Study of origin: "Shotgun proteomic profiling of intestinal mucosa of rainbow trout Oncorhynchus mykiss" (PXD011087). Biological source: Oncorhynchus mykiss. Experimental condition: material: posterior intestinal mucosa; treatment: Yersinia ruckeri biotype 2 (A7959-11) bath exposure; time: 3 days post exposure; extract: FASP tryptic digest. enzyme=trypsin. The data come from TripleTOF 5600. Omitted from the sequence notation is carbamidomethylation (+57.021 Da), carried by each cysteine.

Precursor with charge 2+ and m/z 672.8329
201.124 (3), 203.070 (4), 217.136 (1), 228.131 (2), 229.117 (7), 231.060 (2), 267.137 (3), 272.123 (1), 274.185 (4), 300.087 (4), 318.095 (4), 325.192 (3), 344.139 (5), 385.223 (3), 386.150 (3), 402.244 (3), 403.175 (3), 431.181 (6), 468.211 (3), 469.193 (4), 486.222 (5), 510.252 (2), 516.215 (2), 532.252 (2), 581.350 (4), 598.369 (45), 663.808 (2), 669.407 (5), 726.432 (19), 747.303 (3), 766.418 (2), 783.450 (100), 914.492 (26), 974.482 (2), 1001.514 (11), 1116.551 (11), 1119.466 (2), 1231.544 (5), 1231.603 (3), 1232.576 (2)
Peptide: LDDSMGGAPVQVR, high
Formula: C55H93N17O20S | Calculated mass: 1343.6503 Da | Mass error: +0.7 ppm | Bond coverage: 9 of 12 | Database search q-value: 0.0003 | Neutral mass: 1343.651 Da
Peaks accounted for: a2 201.124 | b2 229.117 | DD internal 231.060 | y2 274.185 | DDS internal 318.095 | b3 344.139 | y3-NH3 385.223 | y3 402.244 | b4 431.181 | y5-NH3 581.350 | y5 598.369 | y6 669.407 | y7 726.432 | b8 747.303 | y8-NH3 766.418 | y8 783.450 | y9 914.492 | y10 1001.514 | y11 1116.551